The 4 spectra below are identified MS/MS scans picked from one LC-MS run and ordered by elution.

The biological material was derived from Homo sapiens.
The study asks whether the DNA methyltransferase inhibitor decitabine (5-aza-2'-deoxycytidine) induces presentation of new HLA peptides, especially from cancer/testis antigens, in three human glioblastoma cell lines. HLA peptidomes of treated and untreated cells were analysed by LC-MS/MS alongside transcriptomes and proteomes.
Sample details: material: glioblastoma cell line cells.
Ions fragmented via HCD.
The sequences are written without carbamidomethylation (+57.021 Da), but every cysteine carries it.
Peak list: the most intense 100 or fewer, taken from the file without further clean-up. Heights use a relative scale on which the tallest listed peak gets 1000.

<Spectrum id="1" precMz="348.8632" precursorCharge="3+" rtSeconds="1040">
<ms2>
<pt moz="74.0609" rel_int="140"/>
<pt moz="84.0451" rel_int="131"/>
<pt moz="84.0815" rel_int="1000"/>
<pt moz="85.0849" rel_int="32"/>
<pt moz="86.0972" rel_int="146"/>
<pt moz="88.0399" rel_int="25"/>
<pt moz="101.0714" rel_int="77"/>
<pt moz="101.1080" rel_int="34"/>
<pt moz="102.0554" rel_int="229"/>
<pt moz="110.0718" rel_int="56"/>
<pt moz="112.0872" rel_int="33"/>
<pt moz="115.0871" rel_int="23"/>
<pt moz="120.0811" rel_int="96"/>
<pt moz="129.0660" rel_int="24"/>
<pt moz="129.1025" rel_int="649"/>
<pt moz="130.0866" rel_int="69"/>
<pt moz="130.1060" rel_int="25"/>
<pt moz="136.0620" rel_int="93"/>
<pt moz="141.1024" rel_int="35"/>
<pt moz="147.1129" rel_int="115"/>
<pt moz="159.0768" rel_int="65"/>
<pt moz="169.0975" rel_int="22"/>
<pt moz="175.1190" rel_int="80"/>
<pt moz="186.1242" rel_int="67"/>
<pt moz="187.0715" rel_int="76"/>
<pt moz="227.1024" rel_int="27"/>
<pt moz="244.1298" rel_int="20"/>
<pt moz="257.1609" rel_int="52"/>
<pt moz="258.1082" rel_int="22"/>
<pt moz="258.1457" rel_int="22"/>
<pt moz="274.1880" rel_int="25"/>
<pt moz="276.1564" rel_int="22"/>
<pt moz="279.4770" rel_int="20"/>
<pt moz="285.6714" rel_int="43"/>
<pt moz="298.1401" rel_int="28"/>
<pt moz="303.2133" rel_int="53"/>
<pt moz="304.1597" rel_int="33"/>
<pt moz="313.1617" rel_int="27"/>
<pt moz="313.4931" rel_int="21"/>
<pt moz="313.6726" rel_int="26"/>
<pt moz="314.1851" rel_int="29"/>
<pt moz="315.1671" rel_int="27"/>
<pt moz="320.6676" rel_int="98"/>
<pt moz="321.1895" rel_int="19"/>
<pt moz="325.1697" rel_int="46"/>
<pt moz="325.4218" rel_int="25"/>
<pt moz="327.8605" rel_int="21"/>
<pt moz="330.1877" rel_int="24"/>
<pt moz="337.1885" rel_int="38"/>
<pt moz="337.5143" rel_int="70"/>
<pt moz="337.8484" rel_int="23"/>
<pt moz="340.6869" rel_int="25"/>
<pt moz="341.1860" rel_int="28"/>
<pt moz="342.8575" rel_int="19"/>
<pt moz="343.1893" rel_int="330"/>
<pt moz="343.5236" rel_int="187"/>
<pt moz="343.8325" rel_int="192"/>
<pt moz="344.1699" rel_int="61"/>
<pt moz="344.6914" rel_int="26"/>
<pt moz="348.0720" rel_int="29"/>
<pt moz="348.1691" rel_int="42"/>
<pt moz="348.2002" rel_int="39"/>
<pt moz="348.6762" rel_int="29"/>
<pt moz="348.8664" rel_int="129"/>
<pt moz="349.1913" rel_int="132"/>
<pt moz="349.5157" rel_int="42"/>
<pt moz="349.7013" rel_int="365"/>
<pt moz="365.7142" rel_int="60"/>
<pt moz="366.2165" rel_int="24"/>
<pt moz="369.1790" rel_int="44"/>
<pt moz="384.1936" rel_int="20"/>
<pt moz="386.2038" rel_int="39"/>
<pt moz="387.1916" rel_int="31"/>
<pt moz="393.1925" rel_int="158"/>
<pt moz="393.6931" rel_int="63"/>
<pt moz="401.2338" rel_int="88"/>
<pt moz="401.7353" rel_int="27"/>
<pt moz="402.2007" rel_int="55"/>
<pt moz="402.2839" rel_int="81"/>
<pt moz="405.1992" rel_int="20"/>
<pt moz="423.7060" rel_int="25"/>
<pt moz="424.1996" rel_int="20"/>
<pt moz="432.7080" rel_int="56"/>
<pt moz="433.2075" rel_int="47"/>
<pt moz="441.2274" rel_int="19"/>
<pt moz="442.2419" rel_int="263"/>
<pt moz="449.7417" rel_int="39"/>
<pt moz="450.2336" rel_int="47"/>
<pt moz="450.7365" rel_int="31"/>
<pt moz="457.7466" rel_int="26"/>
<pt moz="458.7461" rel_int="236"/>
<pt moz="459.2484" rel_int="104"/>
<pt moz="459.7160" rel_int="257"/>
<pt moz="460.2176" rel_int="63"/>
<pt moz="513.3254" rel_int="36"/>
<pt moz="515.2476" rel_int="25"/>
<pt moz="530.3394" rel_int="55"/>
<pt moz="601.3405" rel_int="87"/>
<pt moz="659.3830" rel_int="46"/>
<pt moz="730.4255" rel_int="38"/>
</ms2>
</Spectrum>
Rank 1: KDAAEQVRK - very likely
Ions assigned: 74.0609 y1^2 | 84.0451 immonium E-H2O | 84.0815 immonium K-NH3 | 85.0849 immonium K-NH3 iso1 | 88.0399 immonium D | 101.0714 immonium Q | 101.1080 a1 | 102.0554 immonium E | 112.0872 immonium R-NH3 | 129.1025 y1-H2O | 130.0866 y1-NH3 | 130.1060 y1-H2O iso1 | 147.1129 y1 | 227.1024 b2-NH3 | 244.1298 b2 | 257.1609 y4-NH3^2 | 258.1082 internal DAA | 298.1401 b3-NH3 | 303.2133 y2 | 315.1671 b3 | 321.1895 y5-H2O^2 | 342.8575 parent-H2O^3 | 343.1893 parent-NH3^3 | 343.5236 parent-NH3^3 iso1 | 348.8664 parent^3 | 365.7142 y6^2 | 366.2165 y6^2 iso1 | 369.1790 b4-NH3 | 386.2038 b4 | 401.2338 y7^2 | 401.7353 y7^2 iso1 | 402.2839 y3 | 441.2274 b8-NH3^2 | 449.7417 b8^2 | 450.2336 y8-NH3^2 | 450.7365 y8-NH3^2 iso1 | 458.7461 y8^2 | 459.2484 y8^2 iso1 | 515.2476 b5 | 530.3394 y4 | 659.3830 y5 | 730.4255 y6

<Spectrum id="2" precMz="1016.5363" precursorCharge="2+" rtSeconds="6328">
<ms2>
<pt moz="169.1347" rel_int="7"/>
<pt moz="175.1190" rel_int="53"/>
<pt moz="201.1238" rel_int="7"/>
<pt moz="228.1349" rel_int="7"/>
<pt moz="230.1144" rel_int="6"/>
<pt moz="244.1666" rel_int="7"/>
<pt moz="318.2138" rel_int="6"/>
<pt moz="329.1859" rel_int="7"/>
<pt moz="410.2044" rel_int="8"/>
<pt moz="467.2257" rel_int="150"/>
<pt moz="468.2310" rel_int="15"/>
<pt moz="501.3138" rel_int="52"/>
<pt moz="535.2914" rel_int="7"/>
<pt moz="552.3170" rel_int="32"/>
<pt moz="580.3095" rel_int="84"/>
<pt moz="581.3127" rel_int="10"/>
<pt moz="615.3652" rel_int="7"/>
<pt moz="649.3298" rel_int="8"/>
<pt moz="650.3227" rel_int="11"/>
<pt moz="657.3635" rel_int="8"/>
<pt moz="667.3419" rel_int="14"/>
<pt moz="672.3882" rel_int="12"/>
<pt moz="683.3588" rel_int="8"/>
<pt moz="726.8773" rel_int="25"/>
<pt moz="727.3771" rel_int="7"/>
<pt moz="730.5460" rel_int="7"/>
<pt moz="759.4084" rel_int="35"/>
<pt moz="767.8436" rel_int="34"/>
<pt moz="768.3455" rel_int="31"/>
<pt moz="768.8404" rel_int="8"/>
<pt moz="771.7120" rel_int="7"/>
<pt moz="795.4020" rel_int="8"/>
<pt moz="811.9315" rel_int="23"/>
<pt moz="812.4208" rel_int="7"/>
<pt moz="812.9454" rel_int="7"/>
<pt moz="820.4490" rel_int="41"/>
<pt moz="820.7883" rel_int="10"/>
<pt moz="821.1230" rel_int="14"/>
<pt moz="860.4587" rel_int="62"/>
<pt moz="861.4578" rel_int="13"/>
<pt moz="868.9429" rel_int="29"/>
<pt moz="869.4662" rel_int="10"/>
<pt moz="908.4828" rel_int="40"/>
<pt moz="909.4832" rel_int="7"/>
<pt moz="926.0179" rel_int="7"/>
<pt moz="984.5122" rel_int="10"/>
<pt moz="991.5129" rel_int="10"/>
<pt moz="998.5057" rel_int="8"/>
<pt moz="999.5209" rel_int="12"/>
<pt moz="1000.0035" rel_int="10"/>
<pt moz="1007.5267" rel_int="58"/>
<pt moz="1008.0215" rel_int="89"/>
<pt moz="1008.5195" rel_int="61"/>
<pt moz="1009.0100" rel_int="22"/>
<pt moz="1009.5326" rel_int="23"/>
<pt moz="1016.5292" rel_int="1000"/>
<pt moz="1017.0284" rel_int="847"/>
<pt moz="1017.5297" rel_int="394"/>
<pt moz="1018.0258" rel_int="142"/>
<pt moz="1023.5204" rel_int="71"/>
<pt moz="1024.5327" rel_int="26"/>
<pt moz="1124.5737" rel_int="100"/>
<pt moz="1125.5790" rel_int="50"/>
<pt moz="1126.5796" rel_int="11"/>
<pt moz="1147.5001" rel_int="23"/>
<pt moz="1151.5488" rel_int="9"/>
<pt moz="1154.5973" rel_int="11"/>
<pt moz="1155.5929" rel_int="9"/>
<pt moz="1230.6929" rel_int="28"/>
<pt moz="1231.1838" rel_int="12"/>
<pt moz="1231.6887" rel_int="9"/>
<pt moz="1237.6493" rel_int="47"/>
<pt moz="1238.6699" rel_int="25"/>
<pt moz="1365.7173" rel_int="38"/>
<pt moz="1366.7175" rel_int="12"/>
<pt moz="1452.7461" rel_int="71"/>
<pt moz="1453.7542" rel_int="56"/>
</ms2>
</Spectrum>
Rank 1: (-17.03)-QALNGLSQLTYTSGNPTKR - near certain
Ions assigned: 175.1190 y1 | 201.1238 internal LS | 228.1349 internal LN | 410.2044 b4 | 467.2257 b5 | 468.2310 b5 iso1 | 501.3138 y4 | 552.3170 a6 | 580.3095 b6 | 581.3127 b6 iso1 | 615.3652 y5 | 649.3298 b7-H2O | 650.3227 b7-NH3 | 667.3419 b7 | 672.3882 y6 | 683.3588 y12^2 | 726.8773 y13^2 | 727.3771 y13^2 iso1 | 759.4084 y7 | 795.4020 b8 | 811.9315 y15^2 | 860.4587 y8 | 861.4578 y8 iso1 | 868.9429 y16^2 | 908.4828 b9 | 909.4832 b9 iso1 | 991.5129 b10-H2O | 1007.5267 parent-H2O^2 | 1008.0215 parent-NH3^2 | 1008.5195 parent-NH3^2 iso1 | 1016.5292 parent^2 | 1017.0284 parent^2 iso1 | 1017.5297 parent^2 iso2 | 1018.0258 parent^2 iso3 | 1023.5204 y9 | 1024.5327 y9 iso1 | 1124.5737 y10 | 1125.5790 y10 iso1 | 1126.5796 y10 iso2 | 1154.5973 b11-H2O | 1155.5929 b11-H2O iso1 | 1237.6493 y11 | 1365.7173 y12 | 1366.7175 y12 iso1 | 1452.7461 y13 | 1453.7542 y13 iso1

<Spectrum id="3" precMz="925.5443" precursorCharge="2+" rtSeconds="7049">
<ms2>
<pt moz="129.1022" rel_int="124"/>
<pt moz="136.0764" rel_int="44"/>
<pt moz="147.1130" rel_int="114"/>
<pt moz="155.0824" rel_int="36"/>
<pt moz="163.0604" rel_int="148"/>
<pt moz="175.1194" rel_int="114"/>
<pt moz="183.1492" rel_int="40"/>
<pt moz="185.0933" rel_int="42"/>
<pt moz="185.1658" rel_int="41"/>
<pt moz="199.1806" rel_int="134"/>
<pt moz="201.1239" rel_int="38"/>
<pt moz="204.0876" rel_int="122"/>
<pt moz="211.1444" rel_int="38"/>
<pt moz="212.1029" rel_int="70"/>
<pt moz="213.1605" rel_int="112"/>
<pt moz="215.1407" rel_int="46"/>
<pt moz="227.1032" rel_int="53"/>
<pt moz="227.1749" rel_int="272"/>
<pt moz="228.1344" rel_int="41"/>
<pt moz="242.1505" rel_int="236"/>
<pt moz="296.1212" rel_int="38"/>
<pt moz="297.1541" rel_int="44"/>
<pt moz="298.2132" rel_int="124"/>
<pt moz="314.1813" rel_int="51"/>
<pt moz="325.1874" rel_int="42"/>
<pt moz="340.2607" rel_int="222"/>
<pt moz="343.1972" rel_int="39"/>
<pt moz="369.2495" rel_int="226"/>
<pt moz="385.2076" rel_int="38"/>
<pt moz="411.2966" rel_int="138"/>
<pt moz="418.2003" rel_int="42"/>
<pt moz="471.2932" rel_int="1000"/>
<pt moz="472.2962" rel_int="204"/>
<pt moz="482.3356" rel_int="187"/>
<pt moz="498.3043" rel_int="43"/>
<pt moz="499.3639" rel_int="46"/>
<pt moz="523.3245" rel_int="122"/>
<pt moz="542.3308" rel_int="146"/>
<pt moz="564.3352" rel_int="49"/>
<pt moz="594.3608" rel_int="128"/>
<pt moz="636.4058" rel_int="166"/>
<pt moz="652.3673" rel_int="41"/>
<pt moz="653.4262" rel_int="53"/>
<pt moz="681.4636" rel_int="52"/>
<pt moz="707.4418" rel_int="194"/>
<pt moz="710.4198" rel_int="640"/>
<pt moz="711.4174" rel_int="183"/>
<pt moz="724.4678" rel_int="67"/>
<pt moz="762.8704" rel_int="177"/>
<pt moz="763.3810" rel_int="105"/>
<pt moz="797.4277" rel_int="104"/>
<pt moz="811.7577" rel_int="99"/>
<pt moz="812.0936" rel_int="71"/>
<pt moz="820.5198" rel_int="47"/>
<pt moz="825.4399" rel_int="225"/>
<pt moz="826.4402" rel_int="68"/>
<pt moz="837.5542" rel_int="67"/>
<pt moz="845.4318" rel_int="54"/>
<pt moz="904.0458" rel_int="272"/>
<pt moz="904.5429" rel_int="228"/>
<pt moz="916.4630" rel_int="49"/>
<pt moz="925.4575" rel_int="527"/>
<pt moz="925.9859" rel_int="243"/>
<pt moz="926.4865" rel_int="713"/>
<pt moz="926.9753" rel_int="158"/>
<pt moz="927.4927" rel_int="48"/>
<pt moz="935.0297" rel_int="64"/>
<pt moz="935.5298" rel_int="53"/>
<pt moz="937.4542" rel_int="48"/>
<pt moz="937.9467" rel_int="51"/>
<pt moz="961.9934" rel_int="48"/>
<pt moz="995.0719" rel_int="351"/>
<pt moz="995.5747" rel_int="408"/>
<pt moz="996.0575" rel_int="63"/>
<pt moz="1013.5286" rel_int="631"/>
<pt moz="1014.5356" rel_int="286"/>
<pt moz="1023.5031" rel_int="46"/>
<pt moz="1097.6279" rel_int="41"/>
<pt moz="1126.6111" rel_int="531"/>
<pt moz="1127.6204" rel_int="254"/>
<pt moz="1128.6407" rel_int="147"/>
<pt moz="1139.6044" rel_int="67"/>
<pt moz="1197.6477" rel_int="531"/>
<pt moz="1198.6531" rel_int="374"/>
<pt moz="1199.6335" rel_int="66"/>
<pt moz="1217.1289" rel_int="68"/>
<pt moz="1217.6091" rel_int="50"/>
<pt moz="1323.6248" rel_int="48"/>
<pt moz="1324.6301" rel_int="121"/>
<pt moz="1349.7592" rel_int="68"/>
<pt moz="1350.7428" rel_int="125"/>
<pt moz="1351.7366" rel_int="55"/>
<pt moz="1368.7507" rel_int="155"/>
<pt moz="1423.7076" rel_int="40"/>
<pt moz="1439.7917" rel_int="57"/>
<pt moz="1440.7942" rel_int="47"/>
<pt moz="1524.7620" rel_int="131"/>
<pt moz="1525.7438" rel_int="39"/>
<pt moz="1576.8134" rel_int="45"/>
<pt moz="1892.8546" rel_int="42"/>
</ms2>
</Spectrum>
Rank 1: LLLAAK(+43.01)ALSTDPAAPNLK - near certain
Ions assigned: 129.1022 y1-H2O | 147.1130 y1 | 199.1806 a2 | 201.1239 internal LS | 212.1029 internal PN | 227.1749 b2 | 228.1344 internal NL | 298.2132 internal LLA | 314.1813 internal AAK(+43.01) | 325.1874 internal PNL | 340.2607 b3 | 369.2495 internal LLAA | 411.2966 b4 | 471.2932 y4 | 472.2962 y4 iso1 | 482.3356 b5 | 542.3308 y5 | 636.4058 b6-NH3 | 707.4418 b7-NH3 | 710.4198 y7 | 711.4174 y7 iso1 | 724.4678 b7 | 825.4399 y8 | 826.4402 y8 iso1 | 837.5542 b8 | 1013.5286 y10 | 1014.5356 y10 iso1 | 1126.6111 y11 | 1127.6204 y11 iso1 | 1197.6477 y12 | 1198.6531 y12 iso1 | 1350.7428 y13-H2O | 1351.7366 y13-H2O iso1 | 1368.7507 y13 | 1439.7917 y14 | 1440.7942 y14 iso1

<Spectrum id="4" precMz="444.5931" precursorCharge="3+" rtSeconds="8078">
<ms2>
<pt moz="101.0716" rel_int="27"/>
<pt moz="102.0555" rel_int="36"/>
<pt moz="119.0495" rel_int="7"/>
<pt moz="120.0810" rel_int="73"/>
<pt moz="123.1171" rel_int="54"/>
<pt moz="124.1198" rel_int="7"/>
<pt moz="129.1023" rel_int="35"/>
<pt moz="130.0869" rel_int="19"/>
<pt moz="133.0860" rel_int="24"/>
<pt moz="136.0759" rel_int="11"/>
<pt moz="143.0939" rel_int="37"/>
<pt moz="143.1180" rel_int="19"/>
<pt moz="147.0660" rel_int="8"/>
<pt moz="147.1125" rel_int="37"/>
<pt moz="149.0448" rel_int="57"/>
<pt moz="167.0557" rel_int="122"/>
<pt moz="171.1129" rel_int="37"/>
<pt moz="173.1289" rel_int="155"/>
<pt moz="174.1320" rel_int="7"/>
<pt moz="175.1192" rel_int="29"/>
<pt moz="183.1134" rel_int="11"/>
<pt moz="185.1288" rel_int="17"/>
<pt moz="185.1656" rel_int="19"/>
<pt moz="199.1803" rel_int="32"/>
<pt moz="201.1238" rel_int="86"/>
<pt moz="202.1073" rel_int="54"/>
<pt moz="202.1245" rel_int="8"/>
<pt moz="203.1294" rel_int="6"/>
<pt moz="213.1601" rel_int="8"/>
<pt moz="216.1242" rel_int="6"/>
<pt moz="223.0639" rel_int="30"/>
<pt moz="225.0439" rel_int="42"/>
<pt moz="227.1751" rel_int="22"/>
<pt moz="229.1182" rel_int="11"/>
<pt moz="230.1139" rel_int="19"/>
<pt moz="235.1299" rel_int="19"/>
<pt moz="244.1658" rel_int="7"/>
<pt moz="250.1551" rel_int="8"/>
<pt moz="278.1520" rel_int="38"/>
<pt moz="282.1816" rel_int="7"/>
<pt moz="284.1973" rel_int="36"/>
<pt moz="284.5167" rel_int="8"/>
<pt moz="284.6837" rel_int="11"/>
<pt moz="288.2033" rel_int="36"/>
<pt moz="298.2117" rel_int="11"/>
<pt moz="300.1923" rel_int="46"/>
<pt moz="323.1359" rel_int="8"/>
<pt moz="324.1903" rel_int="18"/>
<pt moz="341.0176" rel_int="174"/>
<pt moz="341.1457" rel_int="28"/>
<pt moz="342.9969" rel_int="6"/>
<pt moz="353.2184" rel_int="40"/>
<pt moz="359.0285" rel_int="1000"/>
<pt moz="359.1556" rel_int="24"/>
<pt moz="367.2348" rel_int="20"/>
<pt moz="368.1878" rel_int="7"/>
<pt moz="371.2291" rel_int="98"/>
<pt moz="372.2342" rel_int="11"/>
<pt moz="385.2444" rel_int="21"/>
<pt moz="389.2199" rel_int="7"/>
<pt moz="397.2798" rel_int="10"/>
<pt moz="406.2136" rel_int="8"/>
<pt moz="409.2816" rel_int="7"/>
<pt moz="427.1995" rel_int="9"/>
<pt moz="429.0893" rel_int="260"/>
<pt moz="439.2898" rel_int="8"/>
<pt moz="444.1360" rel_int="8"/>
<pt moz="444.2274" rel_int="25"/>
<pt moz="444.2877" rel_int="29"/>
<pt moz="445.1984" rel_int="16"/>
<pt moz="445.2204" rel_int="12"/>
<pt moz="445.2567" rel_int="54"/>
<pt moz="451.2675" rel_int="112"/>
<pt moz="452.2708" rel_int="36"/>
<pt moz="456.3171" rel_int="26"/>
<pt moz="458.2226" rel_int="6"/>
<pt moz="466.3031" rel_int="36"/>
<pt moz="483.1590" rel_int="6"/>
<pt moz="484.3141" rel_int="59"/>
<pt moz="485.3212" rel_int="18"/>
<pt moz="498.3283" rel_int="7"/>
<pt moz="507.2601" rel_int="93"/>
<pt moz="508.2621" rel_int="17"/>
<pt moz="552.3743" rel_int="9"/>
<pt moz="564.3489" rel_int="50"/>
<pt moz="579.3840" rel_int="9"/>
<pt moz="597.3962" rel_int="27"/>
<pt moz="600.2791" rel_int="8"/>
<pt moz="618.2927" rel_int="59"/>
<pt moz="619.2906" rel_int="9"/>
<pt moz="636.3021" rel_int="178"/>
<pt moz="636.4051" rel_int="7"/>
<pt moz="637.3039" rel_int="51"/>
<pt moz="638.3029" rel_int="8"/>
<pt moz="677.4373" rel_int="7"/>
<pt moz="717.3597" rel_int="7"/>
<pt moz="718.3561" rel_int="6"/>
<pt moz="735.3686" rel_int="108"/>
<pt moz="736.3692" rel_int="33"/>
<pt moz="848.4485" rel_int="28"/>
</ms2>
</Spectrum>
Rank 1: SLVALLVETQMK - near certain
Ions assigned: 101.0716 immonium Q | 102.0555 immonium E | 129.1023 y1-H2O | 130.0869 y1-NH3 | 147.1125 y1 | 173.1289 a2 | 174.1320 a2 iso1 | 183.1134 b2-H2O | 201.1238 b2 | 278.1520 y2 | 282.1816 b3-H2O | 284.1973 internal LVA | 298.2117 internal ALL | 300.1923 b3 | 341.1457 internal ETQ-H2O | 353.2184 b4-H2O | 359.1556 internal ETQ | 368.1878 y6^2 | 371.2291 b4 | 372.2342 b4 iso1 | 397.2798 internal LVAL | 406.2136 y3 | 456.3171 a5 | 458.2226 internal VETQ | 466.3031 b5-H2O | 484.3141 b5 | 485.3212 b5 iso1 | 507.2601 y4 | 508.2621 y4 iso1 | 579.3840 b6-H2O | 597.3962 b6 | 618.2927 y5-H2O | 619.2906 y5-H2O iso1 | 636.3021 y5 | 637.3039 y5 iso1 | 638.3029 y5 iso2 | 717.3597 y6-H2O | 735.3686 y6 | 736.3692 y6 iso1 | 848.4485 y7